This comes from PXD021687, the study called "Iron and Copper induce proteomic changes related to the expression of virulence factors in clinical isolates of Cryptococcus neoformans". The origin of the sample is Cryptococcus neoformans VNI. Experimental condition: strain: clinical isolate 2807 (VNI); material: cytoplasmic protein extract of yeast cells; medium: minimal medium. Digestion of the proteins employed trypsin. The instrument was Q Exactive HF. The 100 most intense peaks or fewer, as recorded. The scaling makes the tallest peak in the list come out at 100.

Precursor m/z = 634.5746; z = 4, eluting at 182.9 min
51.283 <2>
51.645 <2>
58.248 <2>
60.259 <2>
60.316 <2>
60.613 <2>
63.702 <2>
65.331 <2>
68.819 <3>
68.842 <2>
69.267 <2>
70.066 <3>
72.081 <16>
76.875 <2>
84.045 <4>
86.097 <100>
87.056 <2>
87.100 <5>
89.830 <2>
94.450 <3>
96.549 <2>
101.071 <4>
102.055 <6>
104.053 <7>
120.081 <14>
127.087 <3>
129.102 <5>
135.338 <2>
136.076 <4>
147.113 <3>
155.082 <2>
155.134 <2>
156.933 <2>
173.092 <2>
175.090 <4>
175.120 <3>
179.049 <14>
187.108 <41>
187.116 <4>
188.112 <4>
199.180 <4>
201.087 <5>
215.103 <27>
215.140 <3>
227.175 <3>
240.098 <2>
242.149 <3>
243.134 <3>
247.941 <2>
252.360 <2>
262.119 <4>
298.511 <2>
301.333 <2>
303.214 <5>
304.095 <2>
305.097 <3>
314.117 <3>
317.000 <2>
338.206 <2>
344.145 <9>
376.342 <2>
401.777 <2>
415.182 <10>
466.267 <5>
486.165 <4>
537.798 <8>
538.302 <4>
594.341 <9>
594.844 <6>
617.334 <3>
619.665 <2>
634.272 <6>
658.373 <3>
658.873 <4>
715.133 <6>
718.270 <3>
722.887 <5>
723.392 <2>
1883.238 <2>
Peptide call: DVEAMGDFLLEQLTSLGVNAEKR (almost certain, 99%)
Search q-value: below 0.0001
From protein: Glutamate carboxypeptidase (CNAG_00176, J9VDE9)
Location: 39-61
Taxon: Cryptococcus neoformans
Annotation:
m/z 72.081: V immonium
m/z 84.045: E-H2O immonium
m/z 86.097: L/I immonium
m/z 87.056: N immonium
m/z 87.100: L/I immonium isotope
m/z 101.071: Q immonium
m/z 102.055: E immonium
m/z 104.053: M immonium
m/z 120.081: F immonium
m/z 173.092: int(EA-CO)
m/z 175.120: y1
m/z 187.108: a2
m/z 188.112: a2 isotope
m/z 199.180: int(LL-CO)
m/z 201.087: int(EA)
m/z 215.103: b2
m/z 215.140: int(LT)
m/z 227.175: int(LL)
m/z 242.149: int(QL)
m/z 243.134: int(LE)
m/z 303.214: y2
m/z 304.095: int(MGD)
m/z 344.145: b3
m/z 415.182: b4
m/z 537.798: y10++
m/z 538.302: y10++ isotope
m/z 594.341: y11++
m/z 594.844: y11++ isotope
m/z 617.334: y5
m/z 658.373: y12++
m/z 658.873: y12++ isotope
m/z 718.270: b7
m/z 722.887: y13++
m/z 723.392: y13++ isotope